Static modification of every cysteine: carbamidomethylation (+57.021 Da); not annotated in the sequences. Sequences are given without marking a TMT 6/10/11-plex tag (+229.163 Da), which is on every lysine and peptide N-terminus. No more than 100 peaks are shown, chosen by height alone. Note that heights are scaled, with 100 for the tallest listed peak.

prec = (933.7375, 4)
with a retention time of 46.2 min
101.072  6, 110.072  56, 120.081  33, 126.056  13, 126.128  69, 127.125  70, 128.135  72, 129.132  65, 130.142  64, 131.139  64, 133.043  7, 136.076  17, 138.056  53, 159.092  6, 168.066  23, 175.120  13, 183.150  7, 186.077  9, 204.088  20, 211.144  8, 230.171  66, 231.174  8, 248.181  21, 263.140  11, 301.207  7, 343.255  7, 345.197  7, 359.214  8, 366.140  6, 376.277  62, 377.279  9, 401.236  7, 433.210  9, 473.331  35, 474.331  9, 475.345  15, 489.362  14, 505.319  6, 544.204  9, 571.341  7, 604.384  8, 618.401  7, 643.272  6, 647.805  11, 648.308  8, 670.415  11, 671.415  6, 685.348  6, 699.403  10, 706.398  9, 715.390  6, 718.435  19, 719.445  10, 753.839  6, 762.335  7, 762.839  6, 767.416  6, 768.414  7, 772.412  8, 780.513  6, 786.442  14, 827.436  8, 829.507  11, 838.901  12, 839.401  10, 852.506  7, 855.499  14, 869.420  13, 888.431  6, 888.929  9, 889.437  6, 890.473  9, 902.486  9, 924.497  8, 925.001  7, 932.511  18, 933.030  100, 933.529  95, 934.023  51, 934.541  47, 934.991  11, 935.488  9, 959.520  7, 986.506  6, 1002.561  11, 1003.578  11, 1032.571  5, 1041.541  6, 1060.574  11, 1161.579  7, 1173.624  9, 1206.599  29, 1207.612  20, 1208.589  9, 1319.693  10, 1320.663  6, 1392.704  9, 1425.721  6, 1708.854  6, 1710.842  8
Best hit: LNNQSFGTDLPLVDHQVEEHNIFHNEVK
Match probability: 0.99
Could also be: n/a
Modifications: only the fixed ones
Formula: C160[13C]8H257N43[15N]2O51
Theoretical neutral mass: 3730.9109 Da
Cleavages seen: 12 of 27
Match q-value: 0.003
Taxon: Homo sapiens
Assignments: 376.28 y1, 475.35 y2, 604.38 y3, 718.44 y4, 855.50 y5, 1002.56 y6, 343.26 b1, 571.34 b3, 699.40 b4, 786.44 b5, 1206.60 b9, 1319.69 b10, 986.51 y14-NH3 2+, 768.41 b5-H2O, 101.07 immonium Q, 110.07 immonium H, 120.08 immonium F, 230.17 tag ion, 126.13 tag reporter, 127.13 tag reporter, 128.14 tag reporter, 129.13 tag reporter, 130.14 tag reporter, 131.14 tag reporter, 231.17 tag ion isotope, 377.28 y1 isotope, 719.45 y4 isotope, 1207.61 b9 isotope

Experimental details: The sample was prepared from Homo sapiens. Conditions of this sample: run type: fraction series; material: synovial tissue; mixed groups: rheumatoid arthritis pools and osteoarthritis pools; extract: high pH reversed-phase peptide fraction. Proteins were subjected to digestion with trypsin. Peptides were fragmented with HCD and the spectra were recorded on Q Exactive.